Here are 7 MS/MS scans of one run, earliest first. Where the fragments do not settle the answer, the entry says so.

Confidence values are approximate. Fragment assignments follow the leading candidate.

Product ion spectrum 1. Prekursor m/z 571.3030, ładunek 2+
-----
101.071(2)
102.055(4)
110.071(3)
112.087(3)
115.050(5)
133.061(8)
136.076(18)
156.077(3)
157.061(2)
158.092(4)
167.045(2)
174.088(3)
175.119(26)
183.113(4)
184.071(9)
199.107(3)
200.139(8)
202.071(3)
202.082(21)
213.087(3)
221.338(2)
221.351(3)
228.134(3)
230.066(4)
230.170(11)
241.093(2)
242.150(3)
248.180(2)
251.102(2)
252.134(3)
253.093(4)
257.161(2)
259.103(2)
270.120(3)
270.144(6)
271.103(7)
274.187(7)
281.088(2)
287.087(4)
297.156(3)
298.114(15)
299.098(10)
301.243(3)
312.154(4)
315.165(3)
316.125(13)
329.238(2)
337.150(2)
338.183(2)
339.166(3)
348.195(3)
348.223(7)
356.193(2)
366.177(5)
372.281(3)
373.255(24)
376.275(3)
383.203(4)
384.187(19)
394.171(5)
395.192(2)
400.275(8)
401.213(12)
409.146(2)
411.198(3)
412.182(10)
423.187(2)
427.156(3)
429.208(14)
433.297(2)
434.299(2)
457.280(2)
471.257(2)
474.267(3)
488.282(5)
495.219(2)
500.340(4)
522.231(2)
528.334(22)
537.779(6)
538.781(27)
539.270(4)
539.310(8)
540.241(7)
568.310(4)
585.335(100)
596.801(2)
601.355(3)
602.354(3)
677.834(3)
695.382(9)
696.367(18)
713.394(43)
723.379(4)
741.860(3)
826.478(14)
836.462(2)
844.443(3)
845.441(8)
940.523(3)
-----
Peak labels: 101.071: imm Q, 112.087: imm R-NH3, 115.050: b2, 158.092: y1-NH3, 174.088: a3, 175.119: y1, 184.071: b3-H2O, 200.139: int(NI-CO), 202.082: b3, 213.087: int(PD), 228.134: int(NI), 241.093: int(GSN-H2O), 242.150: int(IQ), 257.161: y2-NH3, 259.103: int(GSN), 274.187: y2, 297.156: int(SNI-H2O), 298.114: b4-H2O, 299.098: b4-NH3, 312.154: int(PDV), 315.165: int(SNI), 316.125: b4, 348.195: y6-H2O++, 356.193: int(NIQ), 373.255: y3, 401.213: a5, 411.198: b5-H2O, 412.182: b5-NH3, 429.208: b5, 471.257: y4-NH3, 488.282: y4, 540.241: b6-NH3, 568.310: y5-NH3, 585.335: y5, 695.382: y6-H2O, 696.367: y6-NH3, 713.394: y6, 826.478: y7, 940.523: y8
Proposed peptides:
  GGSNIQPDVVR, 0.99
Mass error: +2.4 ppm

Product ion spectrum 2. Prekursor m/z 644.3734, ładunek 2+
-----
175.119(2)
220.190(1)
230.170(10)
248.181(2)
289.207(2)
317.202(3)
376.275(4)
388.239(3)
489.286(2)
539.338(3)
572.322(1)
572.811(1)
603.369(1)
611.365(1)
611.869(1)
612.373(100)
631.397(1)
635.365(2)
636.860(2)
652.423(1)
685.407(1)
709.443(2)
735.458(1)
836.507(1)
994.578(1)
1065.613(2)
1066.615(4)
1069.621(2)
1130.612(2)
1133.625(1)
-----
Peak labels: 230.170: tag ion, 289.207: a1, 317.202: b1, 376.275: y1, 388.239: b2, 489.286: b3, 539.338: y2, 572.322: b4-CH4SO, 612.373: p-CH4SO++, 635.365: p-H2O++, 652.423: y3, 685.407: b5-CH4SO, 735.458: y4-CH4SO, 836.507: y5-CH4SO
Proposed peptides:
  (tmt)-SATM(ox)IYK(tmt), 0.85
Mass error: +1.0 ppm
Cleavage: one end was not made by the enzyme

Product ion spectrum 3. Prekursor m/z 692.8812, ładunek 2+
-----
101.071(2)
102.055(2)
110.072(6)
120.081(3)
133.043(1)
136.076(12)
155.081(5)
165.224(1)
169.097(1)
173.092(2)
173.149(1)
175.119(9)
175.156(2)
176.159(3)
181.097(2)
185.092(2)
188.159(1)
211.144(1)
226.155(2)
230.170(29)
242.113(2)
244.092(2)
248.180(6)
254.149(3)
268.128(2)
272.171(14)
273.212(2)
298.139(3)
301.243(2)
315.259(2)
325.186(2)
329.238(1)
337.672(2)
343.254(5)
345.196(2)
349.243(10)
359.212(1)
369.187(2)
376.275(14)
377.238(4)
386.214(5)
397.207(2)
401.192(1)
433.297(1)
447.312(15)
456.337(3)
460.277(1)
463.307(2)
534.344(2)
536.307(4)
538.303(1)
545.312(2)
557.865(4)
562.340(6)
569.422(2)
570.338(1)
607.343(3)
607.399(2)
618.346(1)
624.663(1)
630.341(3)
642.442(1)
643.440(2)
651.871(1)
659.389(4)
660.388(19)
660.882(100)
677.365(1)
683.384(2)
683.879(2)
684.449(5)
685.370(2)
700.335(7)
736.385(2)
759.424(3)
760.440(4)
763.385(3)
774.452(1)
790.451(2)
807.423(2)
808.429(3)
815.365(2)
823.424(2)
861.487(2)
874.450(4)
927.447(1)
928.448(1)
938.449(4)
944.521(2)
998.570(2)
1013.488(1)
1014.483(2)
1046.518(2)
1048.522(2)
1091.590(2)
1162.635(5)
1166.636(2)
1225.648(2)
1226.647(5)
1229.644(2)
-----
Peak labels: 120.081: imm F, 230.170: tag ion, 349.243: a1, 376.275: y1, 377.238: b1, 447.312: y2, 460.277: b2-CH4SO, 545.312: y3-NH3, 562.340: y3, 660.882: p-CH4SO++, 677.365: y4, 683.879: p-H2O++, 759.424: b5-CH4SO, 790.451: y5, 823.424: b5, 861.487: y6, 874.450: b6-CH4SO, 938.449: b6, 944.521: y7-CH4SO
Proposed peptides:
  (tmt)-FM(ox)ALDDAK(tmt), 0.95
Mass error: +0.3 ppm
Cleavage: one end was not made by the enzyme

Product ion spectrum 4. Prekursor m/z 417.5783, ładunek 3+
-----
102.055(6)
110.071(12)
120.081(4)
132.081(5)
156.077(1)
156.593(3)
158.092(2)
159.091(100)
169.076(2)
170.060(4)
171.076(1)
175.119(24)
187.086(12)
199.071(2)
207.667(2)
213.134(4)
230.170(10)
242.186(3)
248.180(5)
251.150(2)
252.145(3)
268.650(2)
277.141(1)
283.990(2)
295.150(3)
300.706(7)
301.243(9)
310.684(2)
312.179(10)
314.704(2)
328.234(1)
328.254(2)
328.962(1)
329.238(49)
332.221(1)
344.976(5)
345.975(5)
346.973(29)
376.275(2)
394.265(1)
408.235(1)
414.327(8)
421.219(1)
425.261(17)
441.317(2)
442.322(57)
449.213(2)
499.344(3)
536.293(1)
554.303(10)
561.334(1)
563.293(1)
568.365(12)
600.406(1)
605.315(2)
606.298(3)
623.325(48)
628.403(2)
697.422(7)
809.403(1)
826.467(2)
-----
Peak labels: 102.055: imm E, 110.071: imm H, 156.593: y2++, 158.092: y1-NH3, 159.091: imm W, 171.076: int(S(-h2o)E-CO), 175.119: y1, 199.071: int(S(-h2o)E), 213.134: y3++, 230.170: tag ion, 251.150: int(LH), 268.650: y4-H2O++, 295.150: y2-NH3, 301.243: a1, 312.179: y2, 329.238: b1, 408.235: y3-NH3, 414.327: a2, 425.261: y3, 442.322: b2, 449.213: int(S(-h2o)ELH), 536.293: y4-H2O, 554.303: y4, 600.406: a3, 605.315: y5-H2O, 606.298: y5-NH3, 623.325: y5, 628.403: b3, 697.422: b4, 809.403: y6, 826.467: b5
Proposed peptides:
  (tmt)-VIWS(-h2o)ELHR, 0.75
  (tmt)-VIWSE(-h2o)LHR, 0.15

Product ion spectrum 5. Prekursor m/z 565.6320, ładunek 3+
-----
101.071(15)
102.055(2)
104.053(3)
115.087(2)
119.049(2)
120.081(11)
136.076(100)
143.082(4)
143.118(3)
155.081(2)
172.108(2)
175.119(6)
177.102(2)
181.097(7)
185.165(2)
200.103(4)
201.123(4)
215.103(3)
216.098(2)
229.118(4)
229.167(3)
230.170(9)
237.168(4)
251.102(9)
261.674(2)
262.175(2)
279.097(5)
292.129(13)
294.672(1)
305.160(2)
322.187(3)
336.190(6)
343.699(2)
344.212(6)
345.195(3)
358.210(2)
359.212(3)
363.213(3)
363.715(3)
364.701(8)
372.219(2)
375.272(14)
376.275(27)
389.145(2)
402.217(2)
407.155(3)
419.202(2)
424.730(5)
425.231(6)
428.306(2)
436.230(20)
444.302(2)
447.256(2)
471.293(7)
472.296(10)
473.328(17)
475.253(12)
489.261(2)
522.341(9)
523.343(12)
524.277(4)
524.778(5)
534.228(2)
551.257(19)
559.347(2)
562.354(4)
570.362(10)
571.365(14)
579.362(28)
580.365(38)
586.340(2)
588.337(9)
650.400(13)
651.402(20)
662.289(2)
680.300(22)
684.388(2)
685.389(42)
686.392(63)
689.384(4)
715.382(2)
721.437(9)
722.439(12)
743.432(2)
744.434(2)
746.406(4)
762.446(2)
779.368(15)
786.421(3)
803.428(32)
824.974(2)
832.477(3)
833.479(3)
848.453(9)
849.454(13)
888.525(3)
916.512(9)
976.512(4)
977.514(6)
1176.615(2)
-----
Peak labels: 102.055: imm E, 104.053: imm M, 120.081: imm F, 175.119: y1, 216.098: int(TGG), 230.170: tag ion, 305.160: y2-NH3, 322.187: y2, 344.212: b1, 419.202: y3-NH3, 436.230: y3, 447.256: a2, 475.253: b2, 534.228: y4-NH3, 551.257: y4, 588.337: b3, 662.289: y5-H2O, 680.300: y5, 689.384: b4, 746.406: b5, 779.368: y6, 803.428: b6, 916.512: b7
Proposed peptides:
  (tmt)-NMLTGGIVEN(deam)NFR, 0.99
Mass error: +4.8 ppm

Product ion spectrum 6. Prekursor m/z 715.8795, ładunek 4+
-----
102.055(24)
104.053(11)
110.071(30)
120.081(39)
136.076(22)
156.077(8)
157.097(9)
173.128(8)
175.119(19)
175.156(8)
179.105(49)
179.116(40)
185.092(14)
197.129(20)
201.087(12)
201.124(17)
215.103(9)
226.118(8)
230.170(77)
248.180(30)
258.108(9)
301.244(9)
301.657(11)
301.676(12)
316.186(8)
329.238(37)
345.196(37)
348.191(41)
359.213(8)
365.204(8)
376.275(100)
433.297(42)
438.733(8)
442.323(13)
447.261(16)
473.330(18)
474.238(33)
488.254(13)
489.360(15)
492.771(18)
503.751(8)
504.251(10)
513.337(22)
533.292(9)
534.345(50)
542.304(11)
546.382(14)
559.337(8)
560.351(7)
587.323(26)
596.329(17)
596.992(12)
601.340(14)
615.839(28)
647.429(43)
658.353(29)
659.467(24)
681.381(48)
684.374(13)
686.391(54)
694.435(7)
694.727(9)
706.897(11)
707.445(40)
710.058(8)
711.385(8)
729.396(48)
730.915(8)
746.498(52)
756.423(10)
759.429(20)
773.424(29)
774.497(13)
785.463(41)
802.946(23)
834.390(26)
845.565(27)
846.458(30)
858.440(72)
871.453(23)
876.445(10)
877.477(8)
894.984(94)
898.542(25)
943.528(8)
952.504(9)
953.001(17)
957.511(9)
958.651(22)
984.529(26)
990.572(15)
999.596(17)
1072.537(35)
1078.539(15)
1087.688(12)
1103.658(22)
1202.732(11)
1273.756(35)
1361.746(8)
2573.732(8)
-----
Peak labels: 102.055: imm E, 175.119: y1, 230.170: tag ion, 258.108: int(GAE), 359.213: b1, 488.254: b2, 596.329: y7++, 596.992: y14+++, 601.340: b3, 658.353: b4, 681.381: y9++, 729.396: b5, 730.915: y10++, 759.429: y11++, 802.946: y12++, 834.390: y6, 846.458: y13++, 858.440: b6, 894.984: y14++, 952.504: y15++, 953.001: y15++ 13C, 957.511: b7, 1072.537: b8, 1361.746: y9
Proposed peptides:
  (tmt)-EELGAEVDPSSGVGIK(tmt)PIC(cam)AW(diox)R, 0.85
Mass error: +1.6 ppm

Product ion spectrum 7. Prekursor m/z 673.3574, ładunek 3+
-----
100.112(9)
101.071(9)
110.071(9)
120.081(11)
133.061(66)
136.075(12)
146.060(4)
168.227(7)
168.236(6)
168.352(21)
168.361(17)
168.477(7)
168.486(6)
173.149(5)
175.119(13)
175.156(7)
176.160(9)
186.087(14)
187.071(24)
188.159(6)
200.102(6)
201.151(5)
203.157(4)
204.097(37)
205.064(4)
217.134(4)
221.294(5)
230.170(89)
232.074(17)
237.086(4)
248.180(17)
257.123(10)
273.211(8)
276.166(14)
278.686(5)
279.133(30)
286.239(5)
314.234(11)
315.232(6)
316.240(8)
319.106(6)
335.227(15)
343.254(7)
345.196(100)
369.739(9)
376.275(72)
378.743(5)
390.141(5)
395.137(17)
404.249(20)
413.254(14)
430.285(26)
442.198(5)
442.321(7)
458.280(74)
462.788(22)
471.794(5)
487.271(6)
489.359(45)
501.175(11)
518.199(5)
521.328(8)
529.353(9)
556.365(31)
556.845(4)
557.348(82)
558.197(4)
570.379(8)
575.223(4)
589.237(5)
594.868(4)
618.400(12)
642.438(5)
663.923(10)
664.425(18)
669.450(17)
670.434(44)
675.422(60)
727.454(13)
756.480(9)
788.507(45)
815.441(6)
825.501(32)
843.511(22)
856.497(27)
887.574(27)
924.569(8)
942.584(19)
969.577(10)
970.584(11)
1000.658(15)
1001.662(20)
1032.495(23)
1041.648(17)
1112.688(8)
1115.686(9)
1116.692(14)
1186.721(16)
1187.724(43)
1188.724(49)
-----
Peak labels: 101.071: imm Q, 133.061: y1, 186.087: y2-H2O, 187.071: y2-NH3, 204.097: y2, 230.170: tag ion, 343.254: b1, 442.321: b2, 556.365: b3, 669.450: b4, 756.480: b5, 825.501: b6-H2O, 843.511: b6, 924.569: b7-H2O, 942.584: b7, 1041.648: b8, 1112.688: b9
Proposed peptides:
  (tmt)-IVNISSVVAQM(ox)GNAGQAN, 0.99
Mass error: +1.9 ppm
Cleavage: one end was not made by the enzyme

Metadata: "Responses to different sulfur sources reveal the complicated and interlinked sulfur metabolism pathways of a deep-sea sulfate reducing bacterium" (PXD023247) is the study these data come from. The sample was taken from Oceanidesulfovibrio marinus. Conditions of this sample: run type: fraction series; strain: CS1; material: cells. Proteins were proteolysed with trypsin. The spectra come from Q Exactive Plus, and fragmentation was by HCD.